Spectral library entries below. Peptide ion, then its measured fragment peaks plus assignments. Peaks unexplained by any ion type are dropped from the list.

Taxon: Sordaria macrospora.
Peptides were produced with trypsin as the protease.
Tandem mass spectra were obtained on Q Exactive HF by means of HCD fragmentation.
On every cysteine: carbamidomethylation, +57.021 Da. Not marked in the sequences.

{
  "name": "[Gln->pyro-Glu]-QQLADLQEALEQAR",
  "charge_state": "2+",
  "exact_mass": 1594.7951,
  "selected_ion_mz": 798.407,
  "mz": [175.119, 240.098, 246.157, 300.155, 325.190, 353.181, 374.214, 424.217, 503.256, 539.246, 616.340, 687.379, 816.426, 927.447, 944.486, 1057.559, 1172.588, 1243.610],
  "intensity": [16.1, 42.7, 17.4, 68.9, 16.7, 100.0, 18.6, 40.5, 42.0, 33.8, 15.9, 45.0, 64.9, 11.9, 74.6, 18.6, 46.8, 12.6],
  "ion": ["y1", "b2", "y2", "LAD internal", "a3", "b3", "y3", "b4", "y4", "b5", "y5", "y6", "y7", "y8-NH3", "y8", "y9", "y10", "y11"]
}
Reliability: near certain

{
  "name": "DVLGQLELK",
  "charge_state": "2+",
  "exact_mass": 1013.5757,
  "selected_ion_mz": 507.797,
  "mz": [72.082, 84.045, 84.082, 86.097, 88.040, 101.072, 102.056, 129.103, 130.087, 147.113, 171.114, 186.088, 187.108, 215.103, 215.139, 225.124, 243.135, 260.198, 299.172, 356.218, 371.228, 389.240, 412.258, 428.216, 502.326, 630.382, 687.406, 800.490],
  "intensity": [13.6, 5.3, 7.6, 43.6, 1.5, 4.1, 3.0, 6.8, 5.4, 9.7, 2.9, 8.0, 100.0, 24.9, 7.8, 1.3, 5.3, 11.8, 13.7, 1.6, 4.6, 4.5, 1.3, 5.6, 6.4, 2.8, 22.2, 17.2],
  "ion": ["V immonium", "E-H2O immonium", "K-NH3 immonium", "L/I immonium", "a1", "Q immonium", "E immonium", "y1-H2O", "y1-NH3", "y1", "LG internal", "GQ internal", "a2", "b2", "LE-CO internal", "LE-H2O internal", "LE internal", "y2", "LGQ internal", "LEL internal", "y3-H2O", "y3", "LGQL internal", "GQLE internal", "y4", "y5", "y6", "y7"]
}
Reliability: near certain